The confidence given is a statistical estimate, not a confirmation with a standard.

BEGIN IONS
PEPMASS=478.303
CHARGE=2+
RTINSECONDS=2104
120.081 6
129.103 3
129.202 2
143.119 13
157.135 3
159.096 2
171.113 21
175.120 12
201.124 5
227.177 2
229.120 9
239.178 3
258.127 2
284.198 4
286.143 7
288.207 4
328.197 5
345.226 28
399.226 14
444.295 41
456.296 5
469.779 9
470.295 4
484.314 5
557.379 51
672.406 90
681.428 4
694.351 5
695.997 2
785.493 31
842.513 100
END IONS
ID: LGLDLVGLR
Conf.: very strong
Formula: C43H78N12O12
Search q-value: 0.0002
Protein match: mRNA interferase RelE/StbE (SAMN02745219_03323, A0A1M6M411)
Precursor neutral mass: 954.591 Da
Peak annotations: a2 143.12, b2 171.11, y1 175.12, int(LD-CO) 201.12, int(LD) 229.12, b3 284.20, int(GLD) 286.14, y2 288.21, y3-NH3 328.20, y3 345.23, b4 399.23, y4 444.30, y5 557.38, y6 672.41, y7 785.49, y8 842.51

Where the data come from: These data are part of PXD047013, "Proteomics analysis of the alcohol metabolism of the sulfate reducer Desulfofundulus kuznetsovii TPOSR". Taxon: Desulfofundulus sp. TPOSR. Recorded for this sample: strain: TPOSR (DSM 110707); genome: GCF_011393055.1; material: cells; treatment: lactate (20 mM) as electron donor; time: mid-exponential phase. Peptides were generated by digestion with trypsin. Tandem mass spectra were obtained on Orbitrap Exploris 480 by means of HCD fragmentation.